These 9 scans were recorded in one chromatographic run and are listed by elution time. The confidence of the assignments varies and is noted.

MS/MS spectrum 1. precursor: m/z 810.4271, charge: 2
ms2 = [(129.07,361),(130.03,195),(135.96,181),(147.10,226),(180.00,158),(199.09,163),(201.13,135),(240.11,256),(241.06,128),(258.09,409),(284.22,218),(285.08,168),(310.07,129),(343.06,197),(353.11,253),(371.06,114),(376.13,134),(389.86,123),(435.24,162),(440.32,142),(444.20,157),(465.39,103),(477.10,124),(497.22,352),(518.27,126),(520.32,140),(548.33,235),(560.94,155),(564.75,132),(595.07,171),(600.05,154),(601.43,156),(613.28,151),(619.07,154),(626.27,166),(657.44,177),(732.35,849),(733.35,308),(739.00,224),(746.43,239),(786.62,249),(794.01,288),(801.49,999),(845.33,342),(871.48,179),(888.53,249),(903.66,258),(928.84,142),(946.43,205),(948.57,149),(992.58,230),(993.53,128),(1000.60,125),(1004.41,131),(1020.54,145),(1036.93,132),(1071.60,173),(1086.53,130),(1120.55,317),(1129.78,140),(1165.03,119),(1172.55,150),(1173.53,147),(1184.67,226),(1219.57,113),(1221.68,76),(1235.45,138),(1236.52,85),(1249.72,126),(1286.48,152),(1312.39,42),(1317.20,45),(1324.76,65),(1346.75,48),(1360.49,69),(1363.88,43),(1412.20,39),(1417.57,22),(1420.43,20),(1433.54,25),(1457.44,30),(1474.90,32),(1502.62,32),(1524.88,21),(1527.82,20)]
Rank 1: EQIEKFIPQMTAGK
Estimated confidence: 0.99
Other candidates: nothing close
Identified fragments:
129.07: y1-H2O
147.10: y1
240.11: b2-H2O
258.09: b2
343.06: a3
353.11: b3-H2O
371.06: b3
376.13: y4
497.22: y9^2
560.94: y10^2
732.35: y7
733.35: y7+i
801.49: prec-H2O^2
845.33: y8
871.48: b7-NH3
888.53: b7
992.58: y9
993.53: y9+i
1120.55: y10
1249.72: y11

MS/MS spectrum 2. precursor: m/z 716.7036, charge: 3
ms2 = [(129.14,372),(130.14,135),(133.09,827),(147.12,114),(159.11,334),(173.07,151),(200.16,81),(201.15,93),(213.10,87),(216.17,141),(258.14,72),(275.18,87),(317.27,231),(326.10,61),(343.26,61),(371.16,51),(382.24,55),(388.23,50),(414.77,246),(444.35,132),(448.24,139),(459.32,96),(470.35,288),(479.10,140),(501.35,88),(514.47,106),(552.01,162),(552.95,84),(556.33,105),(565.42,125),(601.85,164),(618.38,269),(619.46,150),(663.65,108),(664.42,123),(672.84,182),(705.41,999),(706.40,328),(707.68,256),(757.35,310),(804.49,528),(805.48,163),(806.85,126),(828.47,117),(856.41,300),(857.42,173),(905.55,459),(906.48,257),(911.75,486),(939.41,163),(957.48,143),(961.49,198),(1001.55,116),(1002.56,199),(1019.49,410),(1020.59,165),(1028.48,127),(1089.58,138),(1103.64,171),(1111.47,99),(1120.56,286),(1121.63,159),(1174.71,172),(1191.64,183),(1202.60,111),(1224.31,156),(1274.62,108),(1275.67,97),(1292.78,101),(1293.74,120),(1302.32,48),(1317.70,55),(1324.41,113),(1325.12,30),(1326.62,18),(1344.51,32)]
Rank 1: AAKEGGADGVTATNTVSGLMGLK
Estimated confidence: 0.99
Other candidates: nothing close
Identified fragments:
129.14: y1-H2O
147.12: y1
159.11: y3^2
317.27: y3
382.24: b4-H2O
448.24: y4
470.35: b11-H2O^2
479.10: b11^2
556.33: b13-H2O^2
565.42: b13^2
618.38: y6
672.84: b15^2
705.41: y7
706.40: y7+i
757.35: b9
804.49: y8
805.48: y8+i
828.47: a10
856.41: b10
857.42: b10+i
905.55: y9
906.48: y9+i
939.41: y20^2 or b11-H2O
957.48: b11
1001.55: b22^2 or y10-H2O
1002.56: y10-NH3
1019.49: y10
1020.59: y10+i
1028.48: b12
1120.56: y11
1121.63: y11+i
1191.64: y12
1292.78: y13
1326.62: b15-H2O
1344.51: b15

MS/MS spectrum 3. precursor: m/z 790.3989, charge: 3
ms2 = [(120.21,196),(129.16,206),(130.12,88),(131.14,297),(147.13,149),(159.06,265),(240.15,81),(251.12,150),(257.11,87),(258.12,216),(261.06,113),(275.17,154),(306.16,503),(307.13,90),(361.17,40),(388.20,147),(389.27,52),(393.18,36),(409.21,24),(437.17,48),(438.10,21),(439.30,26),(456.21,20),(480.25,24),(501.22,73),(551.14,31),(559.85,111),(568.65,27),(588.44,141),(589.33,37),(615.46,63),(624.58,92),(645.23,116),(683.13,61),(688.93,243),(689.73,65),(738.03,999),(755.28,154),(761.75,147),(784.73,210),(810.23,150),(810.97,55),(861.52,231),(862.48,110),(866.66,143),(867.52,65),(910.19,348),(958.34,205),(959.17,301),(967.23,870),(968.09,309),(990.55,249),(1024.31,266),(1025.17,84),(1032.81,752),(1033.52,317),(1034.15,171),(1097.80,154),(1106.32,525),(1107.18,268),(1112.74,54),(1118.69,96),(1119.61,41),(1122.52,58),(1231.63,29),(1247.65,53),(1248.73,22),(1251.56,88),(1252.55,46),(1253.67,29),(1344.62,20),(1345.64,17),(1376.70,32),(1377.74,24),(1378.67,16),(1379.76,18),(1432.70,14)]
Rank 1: SAFMNSLNKEEKESWSLLQK
Estimated confidence: 0.99
Other candidates: nothing close
Identified fragments:
120.21: immonium F
129.16: y1-H2O
131.14: a2
147.13: y1
251.12: y4^2
257.11: y2-H2O
258.12: y2-NH3
275.17: y2
306.16: b3
388.20: y3
389.27: y3+i
409.21: a4
437.17: b4
501.22: y4
551.14: b5
559.85: y9^2
588.44: y5
589.33: y5+i
615.46: y10-H2O^2
624.58: y10^2
645.23: y16^3
688.93: y11^2 or y17^3
738.03: y18^3
755.28: b13^2
761.75: y19^3
784.73: prec-H2O^3
810.23: y13^2
861.52: y7
862.48: y7+i
866.66: y14^2
910.19: y15^2
967.23: y16^2
990.55: y8
1032.81: y17^2
1106.32: y18^2
1118.69: y9
1119.61: y9+i
1122.52: b10
1247.65: y10
1248.73: y10+i
1251.56: b11
1252.55: b11+i
1376.70: y11
1377.74: y11+i
1379.76: b12

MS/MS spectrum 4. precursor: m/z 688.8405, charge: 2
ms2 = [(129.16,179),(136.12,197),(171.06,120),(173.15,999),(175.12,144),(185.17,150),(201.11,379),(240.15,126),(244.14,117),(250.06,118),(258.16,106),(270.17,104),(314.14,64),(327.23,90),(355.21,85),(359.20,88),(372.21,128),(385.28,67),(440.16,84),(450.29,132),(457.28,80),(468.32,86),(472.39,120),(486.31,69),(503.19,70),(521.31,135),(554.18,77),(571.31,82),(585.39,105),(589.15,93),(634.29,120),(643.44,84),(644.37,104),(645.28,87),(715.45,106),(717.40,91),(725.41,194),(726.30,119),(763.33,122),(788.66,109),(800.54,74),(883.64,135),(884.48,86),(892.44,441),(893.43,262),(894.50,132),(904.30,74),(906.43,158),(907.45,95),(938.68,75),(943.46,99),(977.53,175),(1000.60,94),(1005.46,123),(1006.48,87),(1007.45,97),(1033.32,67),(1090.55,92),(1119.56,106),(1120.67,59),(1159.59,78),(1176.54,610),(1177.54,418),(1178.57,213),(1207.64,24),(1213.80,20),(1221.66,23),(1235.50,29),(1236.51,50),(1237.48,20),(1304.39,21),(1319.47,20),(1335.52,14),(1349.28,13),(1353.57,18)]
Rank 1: TVGNIEELAAECK
Estimated confidence: 0.90
Other candidates: nothing close
Identified fragments:
129.16: y1-H2O
173.15: a2
201.11: b2
240.15: b3-H2O
250.06: y2
258.16: b3
355.21: b4-NH3
372.21: b4
450.29: y4
457.28: a5
468.32: b5-NH3
521.31: y5
634.29: y6
725.41: b7-H2O
763.33: y7
892.44: y8
893.43: y8+i
1005.46: y9
1006.48: y9+i
1119.56: y10
1120.67: y10+i
1159.59: y11-NH3
1176.54: y11
1177.54: y11+i

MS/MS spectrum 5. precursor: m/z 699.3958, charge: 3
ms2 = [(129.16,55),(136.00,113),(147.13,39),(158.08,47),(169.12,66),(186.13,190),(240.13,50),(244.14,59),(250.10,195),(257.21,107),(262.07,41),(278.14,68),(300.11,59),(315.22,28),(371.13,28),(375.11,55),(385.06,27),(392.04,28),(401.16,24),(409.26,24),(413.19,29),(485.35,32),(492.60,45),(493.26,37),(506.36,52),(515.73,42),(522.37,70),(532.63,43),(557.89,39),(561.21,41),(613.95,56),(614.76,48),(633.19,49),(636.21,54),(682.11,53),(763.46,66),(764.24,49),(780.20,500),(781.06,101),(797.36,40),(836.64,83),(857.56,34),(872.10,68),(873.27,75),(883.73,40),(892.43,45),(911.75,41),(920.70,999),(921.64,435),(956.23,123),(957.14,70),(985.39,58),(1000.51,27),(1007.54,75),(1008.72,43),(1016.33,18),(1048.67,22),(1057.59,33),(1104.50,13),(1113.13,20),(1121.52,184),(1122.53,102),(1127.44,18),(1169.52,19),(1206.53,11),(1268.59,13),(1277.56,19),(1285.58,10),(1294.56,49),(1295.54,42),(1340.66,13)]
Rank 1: NAAPALPATLGALEQLRHPR
Estimated confidence: 0.90
Other candidates: nothing close
Identified fragments:
169.12: b2-NH3
186.13: b2
240.13: b3-NH3
257.21: b3
409.26: y3
780.20: y14^2
836.64: y15^2
872.10: y16^2
920.70: y17^2 or b10
956.23: y18^2

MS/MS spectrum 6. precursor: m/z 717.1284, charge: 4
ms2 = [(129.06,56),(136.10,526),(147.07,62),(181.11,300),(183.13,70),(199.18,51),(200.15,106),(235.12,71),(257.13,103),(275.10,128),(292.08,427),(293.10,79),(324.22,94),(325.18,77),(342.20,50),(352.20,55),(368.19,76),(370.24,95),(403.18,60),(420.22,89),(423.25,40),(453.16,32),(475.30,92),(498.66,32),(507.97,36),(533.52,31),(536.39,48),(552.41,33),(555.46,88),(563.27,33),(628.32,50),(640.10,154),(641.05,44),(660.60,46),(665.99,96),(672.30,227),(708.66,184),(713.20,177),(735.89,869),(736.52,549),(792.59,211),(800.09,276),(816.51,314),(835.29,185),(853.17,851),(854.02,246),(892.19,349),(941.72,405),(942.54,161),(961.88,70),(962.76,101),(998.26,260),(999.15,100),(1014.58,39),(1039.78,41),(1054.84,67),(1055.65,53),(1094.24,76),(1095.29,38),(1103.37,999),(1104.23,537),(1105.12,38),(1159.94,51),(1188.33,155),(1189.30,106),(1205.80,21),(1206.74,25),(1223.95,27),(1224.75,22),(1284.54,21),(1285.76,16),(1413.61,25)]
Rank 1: YQQAGLPLIVLAGKEYGSGSSRDWAAK
Estimated confidence: 0.99
Other candidates: nothing close
Identified fragments:
129.06: y1-H2O
136.10: immonium Y
147.07: y1
200.15: y2-H2O
275.10: b2-NH3
292.08: b2
403.18: b3-NH3
420.22: b3
475.30: y4
665.99: y19^3
735.89: y21^3
792.59: y23^3
800.09: y15^2
816.51: y24^3
835.29: y16^2
892.19: y17^2
941.72: y18^2
998.26: y19^2
1054.84: y20^2
1094.24: y21-H2O^2
1103.37: y21^2
1159.94: y22^2
1188.33: y23^2
1223.95: y24^2
1284.54: y12
1413.61: y13

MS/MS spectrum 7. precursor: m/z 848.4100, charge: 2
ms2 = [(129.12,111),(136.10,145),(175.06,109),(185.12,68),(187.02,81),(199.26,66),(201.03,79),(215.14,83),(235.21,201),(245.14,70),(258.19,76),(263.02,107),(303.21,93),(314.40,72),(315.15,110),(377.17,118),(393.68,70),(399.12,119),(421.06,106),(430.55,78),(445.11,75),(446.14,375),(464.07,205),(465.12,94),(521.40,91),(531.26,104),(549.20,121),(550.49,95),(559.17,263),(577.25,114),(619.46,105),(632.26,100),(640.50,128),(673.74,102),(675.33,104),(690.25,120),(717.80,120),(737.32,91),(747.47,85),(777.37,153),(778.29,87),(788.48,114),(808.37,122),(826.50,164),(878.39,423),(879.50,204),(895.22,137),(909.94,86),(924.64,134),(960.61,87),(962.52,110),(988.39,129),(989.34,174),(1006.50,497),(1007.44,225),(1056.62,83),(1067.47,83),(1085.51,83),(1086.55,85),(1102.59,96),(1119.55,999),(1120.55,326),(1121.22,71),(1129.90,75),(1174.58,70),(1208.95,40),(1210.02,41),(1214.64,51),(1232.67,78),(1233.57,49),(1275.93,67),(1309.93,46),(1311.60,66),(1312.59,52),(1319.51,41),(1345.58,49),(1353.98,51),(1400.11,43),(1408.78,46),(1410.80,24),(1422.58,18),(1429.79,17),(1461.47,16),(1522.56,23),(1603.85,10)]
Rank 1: DFNSIIQTCSGNIQR
Estimated confidence: 0.90
Other candidates: nothing close
Identified fragments:
175.06: y1
235.21: a2
245.14: b2-H2O
263.02: b2
303.21: y2
377.17: b3
446.14: b4-H2O
464.07: b4
549.20: a5
559.17: b5-H2O
577.25: b5
690.25: b6
717.80: y13^2
777.37: y7
778.29: y7+i
878.39: y8
879.50: y8+i
988.39: y9-H2O
989.34: y9-NH3
1006.50: y9
1007.44: y9+i
1102.59: y10-NH3
1119.55: y10
1120.55: y10+i
1214.64: y11-H2O
1232.67: y11
1233.57: y11+i

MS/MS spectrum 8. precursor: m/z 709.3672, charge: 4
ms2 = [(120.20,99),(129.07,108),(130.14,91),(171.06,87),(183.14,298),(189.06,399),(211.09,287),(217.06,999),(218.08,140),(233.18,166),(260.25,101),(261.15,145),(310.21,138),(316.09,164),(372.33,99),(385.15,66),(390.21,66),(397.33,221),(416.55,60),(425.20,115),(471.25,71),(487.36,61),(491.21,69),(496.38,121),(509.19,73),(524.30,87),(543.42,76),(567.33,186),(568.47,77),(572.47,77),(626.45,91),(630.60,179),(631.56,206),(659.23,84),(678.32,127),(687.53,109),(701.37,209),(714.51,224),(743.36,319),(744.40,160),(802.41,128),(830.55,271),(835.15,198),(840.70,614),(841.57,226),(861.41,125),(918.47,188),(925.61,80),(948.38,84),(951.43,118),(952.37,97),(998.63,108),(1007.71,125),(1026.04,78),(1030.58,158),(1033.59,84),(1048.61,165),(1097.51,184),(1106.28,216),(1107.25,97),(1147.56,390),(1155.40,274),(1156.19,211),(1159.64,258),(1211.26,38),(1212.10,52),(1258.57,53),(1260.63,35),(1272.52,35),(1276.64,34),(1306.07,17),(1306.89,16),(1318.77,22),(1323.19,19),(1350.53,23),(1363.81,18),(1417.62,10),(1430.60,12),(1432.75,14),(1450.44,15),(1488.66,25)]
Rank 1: SEVPLVDVTKVSMSSQNDGFFAVHLK
Estimated confidence: 0.99
Other candidates: nothing close
Identified fragments:
120.20: immonium F
129.07: y1-H2O
189.06: a2
217.06: b2
260.25: y2
316.09: b3
385.15: a4
397.33: y3
496.38: y4
509.19: b5-NH3
567.33: y5
568.47: y5+i
714.51: y6
840.70: y23^3
861.41: y7
918.47: y8
948.38: y17^2
998.63: y18^2
1033.59: y9
1147.56: y10
1155.40: y21^2
1212.10: y22^2
1258.57: y11-NH3
1260.63: y23^2

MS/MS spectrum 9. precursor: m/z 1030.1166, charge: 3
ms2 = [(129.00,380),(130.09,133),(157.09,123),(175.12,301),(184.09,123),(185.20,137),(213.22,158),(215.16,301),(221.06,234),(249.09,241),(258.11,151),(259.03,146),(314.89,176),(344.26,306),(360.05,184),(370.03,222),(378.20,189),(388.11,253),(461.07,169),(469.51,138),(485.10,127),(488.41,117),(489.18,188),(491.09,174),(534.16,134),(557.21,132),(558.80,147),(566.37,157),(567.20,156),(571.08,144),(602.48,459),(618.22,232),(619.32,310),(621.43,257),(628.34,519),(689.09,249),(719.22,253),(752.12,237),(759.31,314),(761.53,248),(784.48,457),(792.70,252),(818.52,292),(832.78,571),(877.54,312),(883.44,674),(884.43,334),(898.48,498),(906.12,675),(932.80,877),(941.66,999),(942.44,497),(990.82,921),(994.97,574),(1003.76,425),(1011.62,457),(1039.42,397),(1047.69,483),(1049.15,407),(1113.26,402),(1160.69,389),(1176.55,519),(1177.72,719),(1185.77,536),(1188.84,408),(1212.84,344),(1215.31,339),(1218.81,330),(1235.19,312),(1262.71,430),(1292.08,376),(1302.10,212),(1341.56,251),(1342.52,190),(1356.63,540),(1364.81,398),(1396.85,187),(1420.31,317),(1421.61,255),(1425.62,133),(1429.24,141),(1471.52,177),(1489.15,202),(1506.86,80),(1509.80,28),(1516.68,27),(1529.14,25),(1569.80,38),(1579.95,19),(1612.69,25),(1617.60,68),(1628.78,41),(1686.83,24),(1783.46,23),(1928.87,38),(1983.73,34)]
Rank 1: M[+15.9949]TEEEVEMLVAGHEDSNGCINYEAFVR
Estimated confidence: 0.80
Other candidates: MTEEEVEM[+15.9949]LVAGHEDSNGCINYEAFVR - 0.05
Identified fragments under the best match:
157.09: y1-H2O
175.12: y1
221.06: a2
249.09: b2
360.05: b3-H2O
378.20: b3
489.18: b4-H2O
618.22: b5-H2O
621.43: y5
628.34: y17^3
784.48: y6
792.70: b14-H2O^2
818.52: y22^3
877.54: y15^2
898.48: y7
906.12: y16^2
941.66: y17^2
990.82: y18^2
1011.62: y8
1039.42: b19^2
1047.69: y19^2
1113.26: y20^2
1177.72: y21^2
1292.08: y23^2
1471.52: y26^2

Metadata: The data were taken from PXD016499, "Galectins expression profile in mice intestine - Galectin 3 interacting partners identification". The material is from Mus musculus. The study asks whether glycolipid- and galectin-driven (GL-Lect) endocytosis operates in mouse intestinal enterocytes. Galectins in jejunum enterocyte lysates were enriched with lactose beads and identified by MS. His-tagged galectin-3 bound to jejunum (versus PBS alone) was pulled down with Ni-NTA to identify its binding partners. Recorded for this sample: strain: C57BL/6; material: jejunum enterocytes. Enzyme: trypsin. Dissociation method: HCD. Fragments were measured at unit resolution, so match them within 0.5 m/z.